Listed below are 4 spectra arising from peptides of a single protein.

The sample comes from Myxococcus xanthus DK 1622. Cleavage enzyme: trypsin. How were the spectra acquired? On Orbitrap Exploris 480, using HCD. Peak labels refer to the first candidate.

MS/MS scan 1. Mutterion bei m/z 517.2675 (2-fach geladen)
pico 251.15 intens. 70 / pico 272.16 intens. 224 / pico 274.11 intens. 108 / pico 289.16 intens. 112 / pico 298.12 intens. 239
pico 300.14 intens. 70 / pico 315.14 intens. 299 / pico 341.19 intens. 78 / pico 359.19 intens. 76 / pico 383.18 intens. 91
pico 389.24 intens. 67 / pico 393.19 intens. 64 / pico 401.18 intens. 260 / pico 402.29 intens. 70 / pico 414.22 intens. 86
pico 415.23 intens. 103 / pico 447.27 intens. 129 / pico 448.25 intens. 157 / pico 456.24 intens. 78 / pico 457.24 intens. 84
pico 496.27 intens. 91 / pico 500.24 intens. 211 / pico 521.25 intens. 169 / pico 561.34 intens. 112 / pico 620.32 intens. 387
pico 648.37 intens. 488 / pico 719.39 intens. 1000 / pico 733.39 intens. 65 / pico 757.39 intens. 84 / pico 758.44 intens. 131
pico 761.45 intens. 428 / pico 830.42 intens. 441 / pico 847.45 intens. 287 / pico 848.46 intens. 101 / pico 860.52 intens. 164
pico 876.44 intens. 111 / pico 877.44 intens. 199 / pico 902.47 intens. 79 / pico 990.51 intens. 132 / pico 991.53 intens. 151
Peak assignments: y3 +MSR at 393.19 | y4 +Q at 521.25 | y5 +V at 620.32 | y6 +V at 719.39 | y7 +Q at 847.45 | b2 +WQ at 315.14 | b3 +V at 414.22 | y7-NH3 at 830.42 | y7-H2O++ at 415.23 | b2-NH3 at 298.12
Interpretation: WQVVQMSR (0.99)

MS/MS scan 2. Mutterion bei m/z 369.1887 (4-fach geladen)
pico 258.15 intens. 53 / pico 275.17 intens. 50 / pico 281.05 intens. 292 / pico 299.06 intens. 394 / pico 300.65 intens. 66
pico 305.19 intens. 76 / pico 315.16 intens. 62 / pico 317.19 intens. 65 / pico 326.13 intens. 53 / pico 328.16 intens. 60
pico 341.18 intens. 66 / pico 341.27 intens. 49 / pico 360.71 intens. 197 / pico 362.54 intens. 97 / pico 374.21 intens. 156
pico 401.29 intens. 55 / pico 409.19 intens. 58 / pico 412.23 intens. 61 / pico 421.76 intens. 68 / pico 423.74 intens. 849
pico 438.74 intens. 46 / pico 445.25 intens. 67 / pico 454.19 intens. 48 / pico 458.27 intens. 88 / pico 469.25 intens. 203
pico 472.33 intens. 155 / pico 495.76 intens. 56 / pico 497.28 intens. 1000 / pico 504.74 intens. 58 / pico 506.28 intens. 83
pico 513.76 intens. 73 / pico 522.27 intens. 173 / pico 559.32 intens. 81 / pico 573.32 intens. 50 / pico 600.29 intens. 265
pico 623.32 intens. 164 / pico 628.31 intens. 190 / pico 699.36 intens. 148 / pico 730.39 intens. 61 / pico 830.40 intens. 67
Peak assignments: y2 +QK at 275.17 | y3 +H at 412.23 | y4 +G at 469.25 | y5 +M at 600.29 | y5++ at 300.65 | y6 +V at 699.36 | y7 +M at 830.40 | y9++ +PV at 513.76 | y2-NH3 at 258.15
Interpretation: FDGKPVMVMGHQK (0.99)

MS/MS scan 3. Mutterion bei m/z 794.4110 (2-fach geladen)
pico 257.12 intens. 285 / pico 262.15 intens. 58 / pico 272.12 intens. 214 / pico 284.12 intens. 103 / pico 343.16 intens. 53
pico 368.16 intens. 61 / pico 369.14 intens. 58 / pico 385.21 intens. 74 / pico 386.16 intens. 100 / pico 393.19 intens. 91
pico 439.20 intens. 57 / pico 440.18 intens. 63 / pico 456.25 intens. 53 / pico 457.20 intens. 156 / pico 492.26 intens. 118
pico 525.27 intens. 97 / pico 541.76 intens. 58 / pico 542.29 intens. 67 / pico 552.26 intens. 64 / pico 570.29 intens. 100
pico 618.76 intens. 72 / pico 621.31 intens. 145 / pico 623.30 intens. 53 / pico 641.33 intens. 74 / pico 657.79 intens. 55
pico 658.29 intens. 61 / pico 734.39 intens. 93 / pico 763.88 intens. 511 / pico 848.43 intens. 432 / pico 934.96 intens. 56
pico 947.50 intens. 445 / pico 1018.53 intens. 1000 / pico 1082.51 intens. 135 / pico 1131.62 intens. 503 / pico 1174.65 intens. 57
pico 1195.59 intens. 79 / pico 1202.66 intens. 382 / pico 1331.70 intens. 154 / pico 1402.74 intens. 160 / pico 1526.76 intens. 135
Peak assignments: y2 +SR at 262.15 | y3 +M at 393.19 | y4 +V at 492.26 | y5 +E at 621.31 | y6 +L at 734.39 | y7 +N at 848.43 | y8 +V at 947.50 | y9 +A at 1018.53 | y10 +I at 1131.62 | y11 +A at 1202.66 | y12 +E at 1331.70 | y13 +A at 1402.74 | b3 +GQA at 257.12 | b4 +E at 386.16 | b5 +A at 457.20 | b6 +I at 570.29 | b7 +A at 641.33 | b4-H2O at 368.16 | b4-NH3 at 369.14 | b5-H2O at 439.20 | b5-NH3 at 440.18 | a6 at 542.29 | internal-AEA at 272.12 | internal-AEAI at 385.21 | internal-VNLE at 456.25
Interpretation: GQAEAIAVNLEVMSR (0.99)

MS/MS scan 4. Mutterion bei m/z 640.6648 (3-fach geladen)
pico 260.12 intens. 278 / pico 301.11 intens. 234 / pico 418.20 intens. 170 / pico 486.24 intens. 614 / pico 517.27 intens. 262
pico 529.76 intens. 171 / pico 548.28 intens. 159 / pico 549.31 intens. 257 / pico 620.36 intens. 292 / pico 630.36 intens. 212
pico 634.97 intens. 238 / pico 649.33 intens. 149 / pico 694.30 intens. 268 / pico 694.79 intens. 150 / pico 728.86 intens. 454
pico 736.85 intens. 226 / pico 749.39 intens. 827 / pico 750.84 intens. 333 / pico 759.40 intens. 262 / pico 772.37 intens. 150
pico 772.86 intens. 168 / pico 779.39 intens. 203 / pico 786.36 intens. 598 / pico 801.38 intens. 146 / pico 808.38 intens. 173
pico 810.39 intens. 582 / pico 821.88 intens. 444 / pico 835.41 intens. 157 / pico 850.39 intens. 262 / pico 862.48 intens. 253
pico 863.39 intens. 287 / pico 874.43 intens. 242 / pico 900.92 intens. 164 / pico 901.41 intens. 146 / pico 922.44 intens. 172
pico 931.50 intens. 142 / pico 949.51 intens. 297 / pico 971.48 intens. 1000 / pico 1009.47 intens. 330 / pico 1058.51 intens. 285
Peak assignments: y3 +QDR at 418.20 | y4 +V at 517.27 | y5 +L at 630.36 | y6 +E at 759.40 | y7 +D at 874.43 | y8 +P at 971.48 | y8++ at 486.24 | y9 +S at 1058.51 | y9++ at 529.76 | b5 at 549.31 | b6 +A at 620.36 | b7 +E at 749.39 | b8 +L at 862.48 | b9 +S at 949.51 | b9-H2O at 931.50
Interpretation: HLGQLAELSPDELVQDR (0.99)
Further peaks fit a co-eluting peptide: AVVSSWTPFER, 2+, precursor 639.83. Ions: y4 at 548.28 | y5 at 649.33 | y6 at 835.41 | y7 at 922.44 | y8 at 1009.47

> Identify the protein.
Acetyl-coenzyme A carboxylase carboxyl transferase subunit alpha (accA, Q1D555).

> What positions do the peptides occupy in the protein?
WQVVQMSR (61-68), FDGKPVMVMGHQK (108-120), GQAEAIAVNLEVMSR (176-190), HLGQLAELSPDELVQDR (293-309).

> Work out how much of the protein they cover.
A total of 53 of 322 residues (16%).